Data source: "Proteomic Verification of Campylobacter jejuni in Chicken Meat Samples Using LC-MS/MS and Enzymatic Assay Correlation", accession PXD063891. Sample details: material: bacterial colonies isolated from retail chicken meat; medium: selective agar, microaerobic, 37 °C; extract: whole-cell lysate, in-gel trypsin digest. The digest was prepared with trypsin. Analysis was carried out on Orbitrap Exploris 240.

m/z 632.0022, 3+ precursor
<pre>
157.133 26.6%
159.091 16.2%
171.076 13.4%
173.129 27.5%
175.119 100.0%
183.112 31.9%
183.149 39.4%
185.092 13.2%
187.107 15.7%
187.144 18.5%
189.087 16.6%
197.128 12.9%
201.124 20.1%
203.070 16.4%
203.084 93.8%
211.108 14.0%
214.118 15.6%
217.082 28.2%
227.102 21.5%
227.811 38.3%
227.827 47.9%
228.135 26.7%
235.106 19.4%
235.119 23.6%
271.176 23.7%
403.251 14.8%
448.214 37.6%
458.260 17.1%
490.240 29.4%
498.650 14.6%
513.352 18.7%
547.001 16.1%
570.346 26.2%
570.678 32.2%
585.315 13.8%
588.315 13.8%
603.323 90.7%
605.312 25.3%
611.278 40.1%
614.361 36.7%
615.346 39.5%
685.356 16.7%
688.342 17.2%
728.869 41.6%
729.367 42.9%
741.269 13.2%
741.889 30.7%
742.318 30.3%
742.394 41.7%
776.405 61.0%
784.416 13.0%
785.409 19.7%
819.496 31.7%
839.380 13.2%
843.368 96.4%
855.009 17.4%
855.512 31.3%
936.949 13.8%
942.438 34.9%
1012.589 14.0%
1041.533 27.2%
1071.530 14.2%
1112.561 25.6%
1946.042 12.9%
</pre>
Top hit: LNPLGSSLAAGHPFAATGGR
P(correct): 0.90
Modified residues: none
Calculated monoisotopic mass: 1892.9857 Da
Mass error: -0.5 ppm
Bond coverage: 7 of 19
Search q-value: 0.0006
Observed mass: 1892.985 Da
Annotated peaks: 175.119 y1 +R | 776.405 y8 | 1041.533 y11 +AGH | 1112.561 y12 +A | 728.869 y16^2 | 785.409 y17^2 +L | 228.135 b2 +LN | 211.108 b2-17 | 729.367 y16^2 iso1